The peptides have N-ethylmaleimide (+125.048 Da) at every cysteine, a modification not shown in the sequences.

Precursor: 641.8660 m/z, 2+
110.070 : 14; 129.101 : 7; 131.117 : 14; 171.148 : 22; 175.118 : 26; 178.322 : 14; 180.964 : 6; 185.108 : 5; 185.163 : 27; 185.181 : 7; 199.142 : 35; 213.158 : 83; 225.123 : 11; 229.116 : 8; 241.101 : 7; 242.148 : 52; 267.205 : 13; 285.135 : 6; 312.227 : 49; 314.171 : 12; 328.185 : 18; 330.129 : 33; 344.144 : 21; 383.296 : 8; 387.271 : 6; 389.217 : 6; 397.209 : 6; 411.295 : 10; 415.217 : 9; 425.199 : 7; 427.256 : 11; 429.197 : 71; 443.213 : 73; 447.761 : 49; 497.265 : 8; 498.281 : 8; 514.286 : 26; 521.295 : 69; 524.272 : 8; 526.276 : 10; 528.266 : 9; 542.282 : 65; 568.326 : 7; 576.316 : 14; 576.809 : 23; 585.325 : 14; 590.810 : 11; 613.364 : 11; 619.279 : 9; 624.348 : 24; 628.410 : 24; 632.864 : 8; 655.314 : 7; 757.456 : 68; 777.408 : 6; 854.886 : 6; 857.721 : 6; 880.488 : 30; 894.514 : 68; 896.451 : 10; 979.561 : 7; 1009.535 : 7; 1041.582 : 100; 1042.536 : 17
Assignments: y8 at 1041.582; int. LV at 213.158; y8(2+) at 521.295; y7 at 894.514; y6 at 757.456; b2 at 242.148; y7(2+) at 447.761; int. LV-CO at 185.163; y1 at 175.118; y5 at 628.410; y9-NH3(2+) at 576.809; imm. H at 110.070; y9(2+) at 585.325; y9-H2O(2+) at 576.316; b2-NH3 at 225.123; b4 at 526.276; b7 at 896.451; p-H2O(2+) at 632.864; a4 at 498.281; b5 at 655.314; b8 at 1009.535; int. FH at 285.135; b3 at 389.217; y3 at 387.271
Top candidate: LQFHEQLLVR
Match confidence: 99%
Molecular formula: C59H95N17O15
Calculated monoisotopic mass: 1281.7194 Da
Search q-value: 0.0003
Observed mass: 1281.717 Da
Order taken from the database: Q6-L7

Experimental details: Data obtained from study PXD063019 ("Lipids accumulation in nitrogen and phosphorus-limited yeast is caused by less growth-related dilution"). Species in the dataset: Yarrowia lipolytica and Rhodotorula toruloides. Proteins were subjected to digestion with trypsin. Peptides were fragmented with HCD.